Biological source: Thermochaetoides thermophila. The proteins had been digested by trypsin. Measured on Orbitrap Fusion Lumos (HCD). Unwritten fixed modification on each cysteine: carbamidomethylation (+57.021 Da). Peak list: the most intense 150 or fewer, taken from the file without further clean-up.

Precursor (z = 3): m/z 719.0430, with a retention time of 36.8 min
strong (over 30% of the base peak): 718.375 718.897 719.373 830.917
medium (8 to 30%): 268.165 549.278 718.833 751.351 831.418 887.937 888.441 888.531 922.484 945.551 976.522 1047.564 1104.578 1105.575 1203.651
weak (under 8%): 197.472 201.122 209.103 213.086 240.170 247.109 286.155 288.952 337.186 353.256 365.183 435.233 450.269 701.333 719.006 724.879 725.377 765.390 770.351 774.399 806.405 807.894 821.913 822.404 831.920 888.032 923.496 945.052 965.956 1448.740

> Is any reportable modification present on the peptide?
The answer is no.

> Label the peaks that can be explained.
213.086 internal PD
240.170 a3+
268.165 b3+
435.233 y3+
549.278 y4+
724.879 y14++
725.377 y14++ isotope
821.913 y16-H2O++
822.404 y16-NH3++
830.917 y16++
831.418 y16++ isotope
831.920 y16++ 2nd isotope
887.937 y17++
888.441 y17++ isotope
976.522 y8+
1047.564 y9+
1104.578 y10+
1105.575 y10+ isotope
1203.651 y11+
1448.740 y14+

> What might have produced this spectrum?
GPLLNPDGTSVGAADLKNPYR
Certainty: 0.99